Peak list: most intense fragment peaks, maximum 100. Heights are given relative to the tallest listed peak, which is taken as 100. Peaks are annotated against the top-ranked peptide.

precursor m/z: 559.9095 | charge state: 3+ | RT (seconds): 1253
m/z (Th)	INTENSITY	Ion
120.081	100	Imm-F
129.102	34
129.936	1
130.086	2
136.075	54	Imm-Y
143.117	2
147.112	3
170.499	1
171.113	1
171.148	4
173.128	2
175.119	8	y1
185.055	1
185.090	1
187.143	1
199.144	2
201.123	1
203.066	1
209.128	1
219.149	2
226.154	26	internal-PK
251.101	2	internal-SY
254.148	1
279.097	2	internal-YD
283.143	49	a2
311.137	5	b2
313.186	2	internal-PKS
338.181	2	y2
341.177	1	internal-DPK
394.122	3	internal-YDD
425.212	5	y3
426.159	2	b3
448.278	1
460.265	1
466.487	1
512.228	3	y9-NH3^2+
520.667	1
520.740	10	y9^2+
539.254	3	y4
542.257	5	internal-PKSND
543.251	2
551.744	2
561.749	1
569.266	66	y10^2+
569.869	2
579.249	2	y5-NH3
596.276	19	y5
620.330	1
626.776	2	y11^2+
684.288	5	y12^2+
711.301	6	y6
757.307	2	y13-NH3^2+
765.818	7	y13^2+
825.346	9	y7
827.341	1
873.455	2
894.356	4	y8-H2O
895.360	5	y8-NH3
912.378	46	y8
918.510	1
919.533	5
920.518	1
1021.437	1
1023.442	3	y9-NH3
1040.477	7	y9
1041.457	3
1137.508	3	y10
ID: FYDDPKSNDGNSYR (confident, 99%)
Mass error: -0.0 ppm
Bond coverage: 13 of 13
From protein: NADH dehydrogenase [ubiquinone] 1 alpha subcomplex subunit 10, mitochondrial (Ndufa10l1, A0A1W2Q6F8)
Residues: 117-130

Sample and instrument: Species of origin: Rattus norvegicus. Sample conditions: material: cardiac mitochondria; treatment: ex vivo ischemia-reperfusion; medium: hyperglycemic Krebs-Henseleit buffer. The digestion used trypsin. Acquisition was done on Q Exactive HF.